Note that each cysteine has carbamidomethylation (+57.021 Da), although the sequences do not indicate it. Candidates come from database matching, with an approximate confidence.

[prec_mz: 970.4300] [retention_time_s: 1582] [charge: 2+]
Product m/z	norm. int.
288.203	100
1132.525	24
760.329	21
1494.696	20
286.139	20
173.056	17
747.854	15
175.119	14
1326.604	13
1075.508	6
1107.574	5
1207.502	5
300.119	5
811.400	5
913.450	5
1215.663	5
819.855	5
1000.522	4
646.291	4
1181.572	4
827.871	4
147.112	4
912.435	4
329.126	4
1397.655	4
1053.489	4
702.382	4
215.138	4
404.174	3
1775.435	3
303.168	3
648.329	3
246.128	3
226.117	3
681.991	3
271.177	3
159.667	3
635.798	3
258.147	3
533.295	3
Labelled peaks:
173.056 b1
175.119 y1
226.117 int. PAG
258.147 a2
271.177 y2-NH3
286.139 b2
288.203 y2
329.126 int. CPA
648.329 y6
747.854 y14²⁺
760.329 b14-H2O²⁺
811.400 y7
827.871 y15²⁺
912.435 y8
1075.508 y9
1132.525 y10
1326.604 y12
1397.655 y13
1494.696 y14
Top hit: (carb)-EICPAGHGYTYASSDIR
Confidence in the match: confident
Mods: carbamylation on the N-terminus; Elemental formula: C82H122N24O29S; Explained intensity: 78%; Taxon: Homo sapiens; Observed mass: 1938.845 Da

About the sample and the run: Species sampled: Homo sapiens. The sample was digested using trypsin. The data were collected using HCD fragmentation.